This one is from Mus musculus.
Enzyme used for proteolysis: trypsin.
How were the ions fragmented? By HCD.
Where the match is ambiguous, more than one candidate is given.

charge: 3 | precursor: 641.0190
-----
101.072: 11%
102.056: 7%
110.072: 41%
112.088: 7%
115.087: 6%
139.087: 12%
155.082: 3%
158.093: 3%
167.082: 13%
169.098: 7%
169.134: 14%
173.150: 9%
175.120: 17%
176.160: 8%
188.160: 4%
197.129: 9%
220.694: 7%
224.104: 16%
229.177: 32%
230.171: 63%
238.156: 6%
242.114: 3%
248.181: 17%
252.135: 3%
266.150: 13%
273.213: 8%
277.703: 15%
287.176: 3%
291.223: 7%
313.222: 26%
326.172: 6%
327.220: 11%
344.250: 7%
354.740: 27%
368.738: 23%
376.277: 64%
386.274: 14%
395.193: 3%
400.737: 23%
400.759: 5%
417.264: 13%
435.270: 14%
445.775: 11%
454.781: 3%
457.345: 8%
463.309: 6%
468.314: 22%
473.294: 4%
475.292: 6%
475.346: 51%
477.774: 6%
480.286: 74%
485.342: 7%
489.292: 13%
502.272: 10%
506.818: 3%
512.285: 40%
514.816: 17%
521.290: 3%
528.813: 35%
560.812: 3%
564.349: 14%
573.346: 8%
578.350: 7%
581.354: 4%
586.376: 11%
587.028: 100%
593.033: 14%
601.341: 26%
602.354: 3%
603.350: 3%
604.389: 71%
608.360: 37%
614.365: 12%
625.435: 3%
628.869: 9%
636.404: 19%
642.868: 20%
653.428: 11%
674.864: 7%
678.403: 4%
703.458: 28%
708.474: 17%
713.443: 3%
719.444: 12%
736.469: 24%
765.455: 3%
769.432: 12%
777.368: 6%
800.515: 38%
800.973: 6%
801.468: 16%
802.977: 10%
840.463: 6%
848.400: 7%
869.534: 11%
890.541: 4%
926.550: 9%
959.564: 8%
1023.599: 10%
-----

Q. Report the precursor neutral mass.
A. 1920.035 Da [(m/z − 1.00728) × 3].

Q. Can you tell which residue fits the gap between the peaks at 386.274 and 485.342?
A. The match is valine (V): gap 99.068, residue mass 99.068.

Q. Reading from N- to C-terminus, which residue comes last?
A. Lysine (K)

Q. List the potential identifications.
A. [TMT6plex]-RVPAM[Oxidation]PGS[Phospho]PVEVK[TMT6plex]
Match probability: 0.99

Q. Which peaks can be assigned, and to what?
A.
immonium E	102.056
immonium R-NH3	112.088
cleaved tag	230.171
internal PVE	326.172
b4(2+)	327.220
y1	376.277
b1	386.274
b5(2+)	400.737
y5(2+)	400.759
y6-H3PO4(2+)	435.270
a2	457.345
b2-NH3	468.314
y2	475.346
b7(2+)	477.774
b2	485.342
b8-H3PO4(2+)	512.285
b9-H3PO4(2+)	560.812
y3-H2O	586.376
y3	604.389
p-H3PO4(3+)	608.360
a4	625.435
b4-NH3	636.404
b4	653.428
b11-H3PO4(2+)	674.864
y4	703.458
b5-CH4SO	736.469
y5	800.515
y6-H3PO4	869.534
b7-CH4SO	890.541
y7-H3PO4	926.550
y8-H3PO4	1023.599

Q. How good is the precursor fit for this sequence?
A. The error is +2.2 ppm relative to the theoretical m/z of 641.0176.

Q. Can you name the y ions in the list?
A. y1, y2, y3, y4 and y5.

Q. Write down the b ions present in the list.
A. b1, b2, b4, b5 and b7.

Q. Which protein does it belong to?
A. Protein CBFA2T2 (Cbfa2t2, O70374), residues 17 to 29.